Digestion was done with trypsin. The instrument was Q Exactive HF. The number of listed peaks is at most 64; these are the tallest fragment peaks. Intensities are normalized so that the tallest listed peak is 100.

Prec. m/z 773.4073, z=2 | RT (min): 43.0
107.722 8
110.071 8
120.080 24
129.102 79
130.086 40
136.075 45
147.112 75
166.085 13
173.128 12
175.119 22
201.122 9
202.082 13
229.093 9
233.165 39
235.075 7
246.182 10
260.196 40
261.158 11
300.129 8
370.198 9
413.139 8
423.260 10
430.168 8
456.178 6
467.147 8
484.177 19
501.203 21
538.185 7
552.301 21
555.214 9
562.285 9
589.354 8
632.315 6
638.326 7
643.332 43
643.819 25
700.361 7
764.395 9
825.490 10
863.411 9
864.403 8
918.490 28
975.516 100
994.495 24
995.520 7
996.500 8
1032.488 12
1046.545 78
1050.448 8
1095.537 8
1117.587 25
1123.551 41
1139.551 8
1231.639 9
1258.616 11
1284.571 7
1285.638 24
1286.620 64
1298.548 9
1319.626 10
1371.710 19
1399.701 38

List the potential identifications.
FLPRPGPNDEYIK (confident)

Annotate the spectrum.
147.112: y1, 260.196: y2, 423.260: y3, 552.301: y4, 1032.488: y9, 1285.638: y11, 643.332: y11^2, 261.158: b2, 994.495: b9, 1123.551: b10, 562.285: b10^2, 1286.620: b11, 643.819: b11^2, 1399.701: b12, 700.361: b12^2, 129.102: y1-H2O, 130.086: y1-NH3, 233.165: a2, 1258.616: a11, 1371.710: a12, 764.395: prec-H2O^2, 120.080: F immonium, 136.075: Y immonium
Likely co-fragmented peptide: NSNNAAGPTMTEIVK (2+), giving 202.082: b2, 246.182: y2, 430.168: b4, 501.203: b5, 589.354: y5, 918.490: y8, 975.516: y9, 1117.587: y11, 1231.639: y12